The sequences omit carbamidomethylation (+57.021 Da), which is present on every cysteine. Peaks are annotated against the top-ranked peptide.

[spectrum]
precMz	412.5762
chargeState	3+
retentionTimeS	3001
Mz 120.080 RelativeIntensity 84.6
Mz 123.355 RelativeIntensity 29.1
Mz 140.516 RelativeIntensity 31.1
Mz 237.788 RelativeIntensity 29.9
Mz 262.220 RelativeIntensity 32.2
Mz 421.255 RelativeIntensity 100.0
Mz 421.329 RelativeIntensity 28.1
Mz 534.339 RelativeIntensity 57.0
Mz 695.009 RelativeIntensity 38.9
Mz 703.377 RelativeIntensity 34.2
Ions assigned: immonium F (120.080), y3 (421.255), y4 (534.339)
Best hit: SEKLPFIVFR
Probability correct: 60%
Also possible: another sequence or form, probability 40%
Observed mass: 1234.707 Da

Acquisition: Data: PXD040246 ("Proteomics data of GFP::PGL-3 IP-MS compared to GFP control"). Species of origin: Caenorhabditis elegans. Sample details: material: embryos; treatment: heat stress (26 °C); extract: GFP-Trap immunoprecipitation. The protease here was trypsin. Spectra were recorded on Orbitrap Exploris 480 using HCD fragmentation.